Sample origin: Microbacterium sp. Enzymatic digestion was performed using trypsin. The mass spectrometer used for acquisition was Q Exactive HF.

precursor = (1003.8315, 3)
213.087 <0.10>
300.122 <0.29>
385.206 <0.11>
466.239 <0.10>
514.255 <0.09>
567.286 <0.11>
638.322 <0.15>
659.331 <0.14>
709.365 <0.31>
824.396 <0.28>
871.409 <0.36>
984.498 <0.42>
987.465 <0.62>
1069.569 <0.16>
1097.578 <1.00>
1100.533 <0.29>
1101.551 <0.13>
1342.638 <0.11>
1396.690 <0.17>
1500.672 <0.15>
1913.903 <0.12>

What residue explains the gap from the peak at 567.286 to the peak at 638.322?
A gap of 71.036 fits alanine (A), residue mass 71.037.

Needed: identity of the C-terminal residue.
Arginine (R)

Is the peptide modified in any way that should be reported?
Yes. Mods: carbamidomethylation on C4.

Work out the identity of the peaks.
y4 at 466.239, y5 +T at 567.286, y6 +A at 638.322, y7 +A at 709.365, y8 +D at 824.396, y9 +Y at 987.465, y10 +I at 1100.533, y12 +NQ at 1342.638, b5 at 659.331, b7 +PD at 871.409, b8 +L at 984.498, b9 +L at 1097.578, b12 +PSD at 1396.690, internal PD at 213.087, internal PSD at 300.122, internal PSDIT at 514.255

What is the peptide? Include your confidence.
  RIQC(cam)TPDLLPSDITGNQIYDAATGSFR | 0.99

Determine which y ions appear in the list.
y4, y5, y6, y7, y8, y9, y10 and y12.

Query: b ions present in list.
b5, b7, b8, b9 and b12.

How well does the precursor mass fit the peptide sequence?
The error is +2.2 ppm relative to the theoretical m/z of 1003.8293.